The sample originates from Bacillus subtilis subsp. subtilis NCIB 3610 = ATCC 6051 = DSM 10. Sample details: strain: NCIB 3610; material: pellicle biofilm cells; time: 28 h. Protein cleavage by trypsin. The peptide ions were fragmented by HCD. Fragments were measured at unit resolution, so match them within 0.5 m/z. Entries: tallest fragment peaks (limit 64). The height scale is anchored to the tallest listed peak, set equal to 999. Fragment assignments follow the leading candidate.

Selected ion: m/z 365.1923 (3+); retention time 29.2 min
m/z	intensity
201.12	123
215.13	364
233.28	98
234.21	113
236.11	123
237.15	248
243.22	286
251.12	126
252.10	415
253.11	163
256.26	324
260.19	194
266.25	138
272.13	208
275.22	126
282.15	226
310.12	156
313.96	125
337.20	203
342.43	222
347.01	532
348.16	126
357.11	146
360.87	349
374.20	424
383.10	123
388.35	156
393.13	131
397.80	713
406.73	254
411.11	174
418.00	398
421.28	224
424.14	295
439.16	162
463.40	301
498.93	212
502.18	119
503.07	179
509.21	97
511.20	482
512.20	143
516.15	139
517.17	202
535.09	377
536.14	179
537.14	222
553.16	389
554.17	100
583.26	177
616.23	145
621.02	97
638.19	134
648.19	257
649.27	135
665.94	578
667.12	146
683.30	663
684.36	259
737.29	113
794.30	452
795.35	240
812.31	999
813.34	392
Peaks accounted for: 260.19 (y2 +LK); 374.20 (y3 +N); 511.20 (y4 +H); 256.26 (y4 2+); 683.30 (y6 +GD); 342.43 (y6 2+); 812.31 (y7 +E); 406.73 (y7 2+); 463.40 (y8 2+ +I); 498.93 (y9 2+ +A); 282.15 (b3 +PAI); 411.11 (b4 +E); 583.26 (b6 +GD); 360.87 (b7 2+ +H); 418.00 (b8 2+ +N); 393.13 (b4-H2O); 512.20 (y4 iso1); 684.36 (y6 iso1); 813.34 (y7 iso1)
Shortlist:
  PAIEGDHNLK (near certain)
Precursor mass error: -1.2 ppm; Explained intensity: 39%; Backbone bonds with an ion: 7 of 9; Species: Bacillus subtilis; Specificity: one end was not made by the enzyme; Stretches of unproven order: G5-D6, L9-K10